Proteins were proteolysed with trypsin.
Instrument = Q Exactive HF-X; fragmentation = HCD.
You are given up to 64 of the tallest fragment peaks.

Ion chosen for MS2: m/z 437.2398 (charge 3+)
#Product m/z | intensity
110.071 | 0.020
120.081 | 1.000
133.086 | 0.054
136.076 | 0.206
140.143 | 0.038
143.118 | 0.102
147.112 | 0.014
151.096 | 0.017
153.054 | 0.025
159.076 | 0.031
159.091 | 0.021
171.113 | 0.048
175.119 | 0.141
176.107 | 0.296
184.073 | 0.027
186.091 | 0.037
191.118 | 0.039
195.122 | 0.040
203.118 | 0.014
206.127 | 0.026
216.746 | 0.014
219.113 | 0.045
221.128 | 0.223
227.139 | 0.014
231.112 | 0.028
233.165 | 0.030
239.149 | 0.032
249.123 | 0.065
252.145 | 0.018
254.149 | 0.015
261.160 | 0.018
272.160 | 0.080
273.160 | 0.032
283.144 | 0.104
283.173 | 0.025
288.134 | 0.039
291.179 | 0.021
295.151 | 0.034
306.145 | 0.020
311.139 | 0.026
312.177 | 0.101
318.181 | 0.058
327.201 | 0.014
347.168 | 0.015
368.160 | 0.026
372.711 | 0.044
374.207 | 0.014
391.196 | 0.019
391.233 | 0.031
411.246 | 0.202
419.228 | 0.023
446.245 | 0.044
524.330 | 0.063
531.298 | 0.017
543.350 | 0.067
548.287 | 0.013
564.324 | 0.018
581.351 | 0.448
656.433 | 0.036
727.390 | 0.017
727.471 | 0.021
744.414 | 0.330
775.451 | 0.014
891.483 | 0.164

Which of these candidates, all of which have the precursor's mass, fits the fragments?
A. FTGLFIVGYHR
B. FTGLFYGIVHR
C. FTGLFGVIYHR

Selected: B, FTGLFYGIVHR.

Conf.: firm
Marked peaks: 110.071 = Imm-H; 120.081 = Imm-F; 136.076 = Imm-Y; 143.118 = internal GL-CO; 159.076 = internal TG; 171.113 = internal GL; 175.119 = y1; 206.127 = y3²⁺; 221.128 = a2; 231.112 = b2-H2O; 233.165 = internal LF-CO; 249.123 = b2; 254.149 = internal TGL-H2O; 261.160 = internal LF; 272.160 = internal TGL; 283.144 = internal FY-CO; 288.134 = b3-H2O; 291.179 = y5²⁺; 295.151 = y2-NH3; 306.145 = b3; 311.139 = internal FY; 312.177 = y2; 318.181 = internal GLF; 368.160 = internal FYG; 372.711 = y6²⁺; 391.233 = a4; 411.246 = y3; 419.228 = b4; 446.245 = y7²⁺; 524.330 = y4; 531.298 = y9²⁺; 548.287 = b5-H2O; 564.324 = y5-NH3; 581.351 = y5; 727.390 = y6-NH3; 744.414 = y6; 891.483 = y7